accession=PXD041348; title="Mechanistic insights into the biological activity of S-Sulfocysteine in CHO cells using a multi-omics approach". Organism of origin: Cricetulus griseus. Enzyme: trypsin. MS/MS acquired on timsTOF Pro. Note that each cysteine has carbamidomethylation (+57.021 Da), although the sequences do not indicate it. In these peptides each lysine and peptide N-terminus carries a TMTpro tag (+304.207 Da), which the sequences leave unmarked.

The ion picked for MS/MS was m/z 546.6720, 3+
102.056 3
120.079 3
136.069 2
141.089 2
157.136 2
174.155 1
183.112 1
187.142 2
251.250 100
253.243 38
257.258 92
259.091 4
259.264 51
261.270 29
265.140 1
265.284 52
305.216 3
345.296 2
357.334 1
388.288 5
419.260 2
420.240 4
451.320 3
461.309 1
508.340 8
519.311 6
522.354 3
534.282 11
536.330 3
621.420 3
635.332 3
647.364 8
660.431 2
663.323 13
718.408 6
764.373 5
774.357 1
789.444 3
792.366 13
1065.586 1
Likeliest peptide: DVQAALTLAK - probable, 90%
Modifications: only the fixed ones; Calculated mass: 1637.0009 Da; Observed mass: 1636.994 Da
Fragment matches: 305.216 tag ion | 420.240 b1 | 451.320 y1 | 519.311 b2 | 522.354 y2 | 647.364 b3 | 718.408 b4 | 789.444 b5